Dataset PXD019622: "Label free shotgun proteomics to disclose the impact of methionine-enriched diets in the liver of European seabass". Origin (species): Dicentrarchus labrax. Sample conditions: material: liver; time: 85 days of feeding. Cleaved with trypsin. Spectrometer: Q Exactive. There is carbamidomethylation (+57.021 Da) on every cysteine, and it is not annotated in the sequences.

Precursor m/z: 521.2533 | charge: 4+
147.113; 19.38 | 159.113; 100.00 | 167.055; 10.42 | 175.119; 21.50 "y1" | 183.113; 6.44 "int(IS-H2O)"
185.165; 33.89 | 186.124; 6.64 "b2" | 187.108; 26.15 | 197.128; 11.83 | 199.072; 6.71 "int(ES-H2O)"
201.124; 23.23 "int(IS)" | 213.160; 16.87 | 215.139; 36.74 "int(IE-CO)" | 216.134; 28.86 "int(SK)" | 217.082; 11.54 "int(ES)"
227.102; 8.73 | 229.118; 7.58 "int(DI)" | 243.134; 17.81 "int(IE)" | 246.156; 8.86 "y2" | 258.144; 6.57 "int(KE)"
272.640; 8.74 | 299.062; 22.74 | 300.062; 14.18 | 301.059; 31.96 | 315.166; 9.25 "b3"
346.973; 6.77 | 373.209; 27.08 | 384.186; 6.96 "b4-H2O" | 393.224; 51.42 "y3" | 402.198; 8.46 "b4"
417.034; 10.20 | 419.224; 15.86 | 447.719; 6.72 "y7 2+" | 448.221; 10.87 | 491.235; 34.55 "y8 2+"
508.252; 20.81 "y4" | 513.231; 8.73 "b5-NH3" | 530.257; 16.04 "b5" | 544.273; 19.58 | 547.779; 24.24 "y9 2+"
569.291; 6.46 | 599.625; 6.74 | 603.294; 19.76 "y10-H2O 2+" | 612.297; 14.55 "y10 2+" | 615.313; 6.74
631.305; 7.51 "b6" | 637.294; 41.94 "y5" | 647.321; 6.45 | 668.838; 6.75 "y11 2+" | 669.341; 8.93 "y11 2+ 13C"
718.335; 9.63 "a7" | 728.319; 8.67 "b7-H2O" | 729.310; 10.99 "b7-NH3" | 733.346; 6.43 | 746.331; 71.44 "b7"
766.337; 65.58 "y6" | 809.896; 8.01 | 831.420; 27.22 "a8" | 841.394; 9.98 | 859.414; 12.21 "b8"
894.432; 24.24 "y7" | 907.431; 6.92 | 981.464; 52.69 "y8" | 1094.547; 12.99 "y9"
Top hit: KGESQTDIEISKEEDFAR
Posterior probability: 99%
Elemental formula: C87H140N24O35; Explained intensity: 63%; Bond coverage: 16 of 17; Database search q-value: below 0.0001; Neutral mass: 2080.984 Da